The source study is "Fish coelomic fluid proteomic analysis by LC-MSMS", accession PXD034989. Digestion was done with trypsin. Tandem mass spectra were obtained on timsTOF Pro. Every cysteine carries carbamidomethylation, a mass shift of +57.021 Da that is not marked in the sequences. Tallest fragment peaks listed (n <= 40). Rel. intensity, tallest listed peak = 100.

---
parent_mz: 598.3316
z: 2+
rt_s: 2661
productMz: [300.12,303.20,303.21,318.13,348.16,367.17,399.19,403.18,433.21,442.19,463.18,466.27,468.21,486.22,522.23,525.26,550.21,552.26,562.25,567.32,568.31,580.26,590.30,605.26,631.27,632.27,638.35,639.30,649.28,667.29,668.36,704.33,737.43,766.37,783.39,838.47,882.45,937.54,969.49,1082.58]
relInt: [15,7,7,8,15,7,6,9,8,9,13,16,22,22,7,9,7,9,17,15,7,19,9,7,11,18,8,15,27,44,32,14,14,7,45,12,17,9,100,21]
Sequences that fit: {"IISVDTTYVGK": "99%"}
Molecular formula: C54H90N12O18
Precursor error: -0.8 ppm
Matched intensity: 45%
Bond coverage: 8 of 10
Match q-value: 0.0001
Ion assignments:
300.12  int(DTT-H2O)
303.21  y3+
318.13  int(DTT)
403.18  int(SVDT)
433.21  y8-NH3++
466.27  y4+
567.32  y5+
668.36  y6+
766.37  y7-NH3+
783.39  y7+
882.45  y8+
969.49  y9+
1082.58  y10+